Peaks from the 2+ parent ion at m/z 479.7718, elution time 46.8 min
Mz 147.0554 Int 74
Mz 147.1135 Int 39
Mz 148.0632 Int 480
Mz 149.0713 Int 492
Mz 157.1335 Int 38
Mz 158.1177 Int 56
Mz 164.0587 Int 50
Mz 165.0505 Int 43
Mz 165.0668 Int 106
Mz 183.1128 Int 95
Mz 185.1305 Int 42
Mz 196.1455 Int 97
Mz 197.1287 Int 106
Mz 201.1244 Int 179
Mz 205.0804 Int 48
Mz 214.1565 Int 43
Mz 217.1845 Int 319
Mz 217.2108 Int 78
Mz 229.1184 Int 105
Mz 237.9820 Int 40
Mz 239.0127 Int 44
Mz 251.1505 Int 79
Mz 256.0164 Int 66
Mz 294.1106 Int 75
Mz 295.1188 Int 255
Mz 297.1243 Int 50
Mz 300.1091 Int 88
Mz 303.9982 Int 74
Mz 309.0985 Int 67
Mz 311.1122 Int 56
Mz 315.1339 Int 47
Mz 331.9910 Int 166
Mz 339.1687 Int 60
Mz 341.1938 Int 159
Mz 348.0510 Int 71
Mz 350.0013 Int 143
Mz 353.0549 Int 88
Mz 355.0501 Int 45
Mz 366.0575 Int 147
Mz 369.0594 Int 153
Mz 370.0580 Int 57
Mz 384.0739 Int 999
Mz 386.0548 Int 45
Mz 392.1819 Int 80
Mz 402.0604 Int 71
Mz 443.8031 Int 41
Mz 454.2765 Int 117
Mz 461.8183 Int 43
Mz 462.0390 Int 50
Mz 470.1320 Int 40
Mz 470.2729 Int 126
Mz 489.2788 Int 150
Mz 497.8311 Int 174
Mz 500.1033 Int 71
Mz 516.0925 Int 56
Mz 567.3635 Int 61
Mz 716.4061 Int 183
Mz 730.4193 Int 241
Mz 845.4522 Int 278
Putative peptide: IDYILHGK
Estimated probability: 0.99
Not ruled out: none
Modified residues: none
Chemical formula: C45H71N11O12
Theoretical neutral mass: 957.5284 Da
Precursor error: +0.7 ppm
Explained intensity: 17%
Bond coverage: 6 of 7
Observed mass: 957.529 Da
Peptide ends: one end was not made by the enzyme
Order not shown by the fragments: H6-G7
Annotated peaks:
147.1135 → y1
341.1938 → y3
454.2765 → y4
567.3635 → y5
730.4193 → y6
845.4522 → y7
229.1184 → b2
392.1819 → b3
201.1244 → a2

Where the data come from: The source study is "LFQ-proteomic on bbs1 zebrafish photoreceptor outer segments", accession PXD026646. The biological source of the sample is Danio rerio. Experimental condition: material: photoreceptor outer segments (retina); genotype: wild type sibling; time: adult, 5 months; extract: sucrose gradient enriched outer segments. The peptides result from digestion with trypsin. Data were collected with HCD fragmentation on Q Exactive HF.